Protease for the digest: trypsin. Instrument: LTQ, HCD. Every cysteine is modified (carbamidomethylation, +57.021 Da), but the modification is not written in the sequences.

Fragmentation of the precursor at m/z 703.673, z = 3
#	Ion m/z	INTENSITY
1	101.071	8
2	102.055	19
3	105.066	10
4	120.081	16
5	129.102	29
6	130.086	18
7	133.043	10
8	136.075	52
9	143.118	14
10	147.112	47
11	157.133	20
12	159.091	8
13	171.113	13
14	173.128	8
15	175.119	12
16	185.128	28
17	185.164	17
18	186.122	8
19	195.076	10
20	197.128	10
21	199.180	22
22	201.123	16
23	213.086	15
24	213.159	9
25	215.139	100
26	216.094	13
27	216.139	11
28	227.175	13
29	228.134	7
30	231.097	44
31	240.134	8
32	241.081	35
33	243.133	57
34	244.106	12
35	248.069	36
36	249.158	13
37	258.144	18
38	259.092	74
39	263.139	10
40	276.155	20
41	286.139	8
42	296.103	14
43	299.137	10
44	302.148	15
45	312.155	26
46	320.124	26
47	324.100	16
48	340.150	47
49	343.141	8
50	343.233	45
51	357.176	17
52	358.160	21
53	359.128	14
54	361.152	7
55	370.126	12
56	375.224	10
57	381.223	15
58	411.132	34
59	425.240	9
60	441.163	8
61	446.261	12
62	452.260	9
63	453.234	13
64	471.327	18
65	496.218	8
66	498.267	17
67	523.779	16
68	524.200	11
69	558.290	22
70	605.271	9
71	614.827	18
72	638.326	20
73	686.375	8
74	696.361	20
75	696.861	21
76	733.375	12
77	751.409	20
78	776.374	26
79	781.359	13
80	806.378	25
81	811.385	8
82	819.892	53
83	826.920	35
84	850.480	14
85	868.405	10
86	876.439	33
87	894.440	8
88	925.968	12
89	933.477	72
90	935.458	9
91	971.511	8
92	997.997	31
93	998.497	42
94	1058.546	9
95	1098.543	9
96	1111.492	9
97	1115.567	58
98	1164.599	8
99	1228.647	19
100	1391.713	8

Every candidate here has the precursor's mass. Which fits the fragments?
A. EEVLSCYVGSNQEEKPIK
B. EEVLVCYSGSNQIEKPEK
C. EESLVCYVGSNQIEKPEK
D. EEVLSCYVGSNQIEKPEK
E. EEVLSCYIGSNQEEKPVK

Best fit: E
Matches among the b and y ions: 11 for A, 7 for B, 9 for C, 12 for D and 17 for E.

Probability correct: 90%
What each peak is: 101.071 -> imm Q; 102.055 -> a1; 129.102 -> y1-H2O; 130.086 -> y1-NH3; 133.043 -> imm C(cam); 136.075 -> imm Y; 147.112 -> y1; 231.097 -> a2; 240.134 -> int(IGS-H2O); 241.081 -> b2-H2O; 258.144 -> int(IGS); 259.092 -> b2; 340.150 -> b3-H2O; 343.141 -> int(LSC-H2O); 343.233 -> y3; 358.160 -> b3; 361.152 -> int(LSC); 411.132 -> int(SCY); 453.234 -> b4-H2O; 471.327 -> y4; 558.290 -> y10(2+); 614.827 -> y11(2+); 696.361 -> y12(2+); 696.861 -> y12(2+) M+1; 776.374 -> y13(2+); 811.385 -> y14-NH3(2+); 819.892 -> y14(2+); 876.439 -> y15(2+); 925.968 -> y16(2+); 971.511 -> y8; 1058.546 -> y9; 1098.543 -> y10-NH3; 1115.567 -> y10; 1228.647 -> y11; 1391.713 -> y12